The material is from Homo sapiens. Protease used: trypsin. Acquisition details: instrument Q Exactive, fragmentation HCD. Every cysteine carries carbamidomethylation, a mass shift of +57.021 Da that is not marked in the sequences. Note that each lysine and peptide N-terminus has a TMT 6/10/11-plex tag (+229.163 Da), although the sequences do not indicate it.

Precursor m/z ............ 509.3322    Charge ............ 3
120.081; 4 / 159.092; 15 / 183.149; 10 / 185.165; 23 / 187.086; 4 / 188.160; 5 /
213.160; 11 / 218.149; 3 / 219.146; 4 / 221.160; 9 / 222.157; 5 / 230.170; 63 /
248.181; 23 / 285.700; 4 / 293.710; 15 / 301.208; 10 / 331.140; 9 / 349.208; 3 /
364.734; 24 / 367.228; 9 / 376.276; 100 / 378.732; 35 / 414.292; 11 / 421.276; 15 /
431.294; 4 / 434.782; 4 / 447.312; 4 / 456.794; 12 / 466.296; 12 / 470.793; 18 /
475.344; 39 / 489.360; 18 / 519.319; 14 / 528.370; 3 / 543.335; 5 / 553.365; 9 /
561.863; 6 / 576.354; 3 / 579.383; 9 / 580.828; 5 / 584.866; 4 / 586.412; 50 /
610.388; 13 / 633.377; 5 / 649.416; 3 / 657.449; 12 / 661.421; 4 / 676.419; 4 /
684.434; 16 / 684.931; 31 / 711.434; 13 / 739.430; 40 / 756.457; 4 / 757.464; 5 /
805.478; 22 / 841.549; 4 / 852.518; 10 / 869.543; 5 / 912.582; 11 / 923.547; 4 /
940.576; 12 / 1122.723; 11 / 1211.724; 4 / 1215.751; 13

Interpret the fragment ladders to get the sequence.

For the precursor at m/z 509.3322 in charge state 3+, the neutral mass is 1524.975 Da.

Here is the y series, read from the C-terminus and starting from water plus a proton (19.018):
y1 376.276: +357.258 = K(+229.16)
y2 489.360: +113.084 = L/I
y3 586.412: +97.052 = P
y4 657.449: +71.037 = A
Taking the last y ion from MH+ leaves 868.53 = a stretch of undetermined residues

b series, N-terminal end first, starting from the mass of a proton (1.007):
b1 301.208: +300.201 = A with the terminal +229.16
b2 414.292: +113.084 = L/I
b 756.457: +342.165 = a mass that would fit R + W
b 869.543: +113.086 = L/I
b 940.576: +71.033 = A
Subtracting water and the last b ion from MH+: 567.40 = a stretch of undetermined residues

The steps fix AL[gap 342.165]LAPLK, where a mass stands for residues that they leave open. L stands for leucine or isoleucine, which have the same mass.

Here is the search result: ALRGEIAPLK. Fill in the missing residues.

342.165 Da is RGE, whose residues add up to 342.165.
The whole peptide comes to 1524.976 Da, against 1524.975 measured.

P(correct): 0.99
Peaks accounted for:
376.276 y1
489.360 y2
586.412 y3
293.710 y3++
657.449 y4
301.208 b1
414.292 b2
285.700 b3++
756.457 b5
378.732 b5++
869.543 b6
940.576 b7
470.793 b7++
519.319 b8++
553.365 b3-NH3
610.388 b4-NH3
739.430 b5-NH3
852.518 b6-NH3
923.547 b7-NH3
841.549 a6
912.582 a7
230.170 whole tag